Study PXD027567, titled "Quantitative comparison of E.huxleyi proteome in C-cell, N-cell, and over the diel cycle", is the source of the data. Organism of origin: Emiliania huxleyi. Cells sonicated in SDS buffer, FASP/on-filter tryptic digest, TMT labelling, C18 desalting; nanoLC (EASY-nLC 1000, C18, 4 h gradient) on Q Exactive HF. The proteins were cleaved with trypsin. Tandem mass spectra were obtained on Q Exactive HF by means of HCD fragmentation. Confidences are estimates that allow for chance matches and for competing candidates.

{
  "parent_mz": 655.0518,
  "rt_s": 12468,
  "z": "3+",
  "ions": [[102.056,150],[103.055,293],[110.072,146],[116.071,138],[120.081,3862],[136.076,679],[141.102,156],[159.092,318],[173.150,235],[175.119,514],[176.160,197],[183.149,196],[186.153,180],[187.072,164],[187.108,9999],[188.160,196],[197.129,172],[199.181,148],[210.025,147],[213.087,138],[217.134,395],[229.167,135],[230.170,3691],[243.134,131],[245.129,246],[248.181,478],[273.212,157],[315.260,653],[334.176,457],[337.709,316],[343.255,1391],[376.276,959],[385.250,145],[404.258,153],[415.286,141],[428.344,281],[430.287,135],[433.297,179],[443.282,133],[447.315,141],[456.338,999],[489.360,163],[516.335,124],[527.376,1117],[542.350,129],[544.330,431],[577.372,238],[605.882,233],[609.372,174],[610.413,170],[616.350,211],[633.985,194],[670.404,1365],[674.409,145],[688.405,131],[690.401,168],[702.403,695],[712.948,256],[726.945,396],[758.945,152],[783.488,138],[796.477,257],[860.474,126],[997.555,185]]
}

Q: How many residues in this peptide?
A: Number of residues: 14.

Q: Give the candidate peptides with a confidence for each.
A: [TMT6plex]-LIAM[Oxidation]ADK[TMT6plex]GELLFPA
Estimated probability: 99%

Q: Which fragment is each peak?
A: 187.108 -> y2 | 334.176 -> y3 | 343.255 -> b1 | 456.338 -> b2 | 527.376 -> b3 | 674.409 -> b4 | 860.474 -> b6 | 609.372 -> b7^2+ | 702.403 -> b9^2+ | 758.945 -> b10^2+ | 610.413 -> b4-CH4SO | 796.477 -> b6-CH4SO | 315.260 -> a1 | 428.344 -> a2 | 187.072 -> internal AD | 217.134 -> internal FP-CO | 243.134 -> internal EL | 245.129 -> internal FP | 415.286 -> internal K[TMT6plex]G | 544.330 -> internal ADK[TMT6plex] | 102.056 -> imm(E) | 120.081 -> imm(F) | 230.170 -> whole tag

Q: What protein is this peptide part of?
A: Adenosylhomocysteinase (EHUX00137_LOCUS45828, A0A6V2YQE6), residues 237 to 250; it is shared, with other genes numbering 1.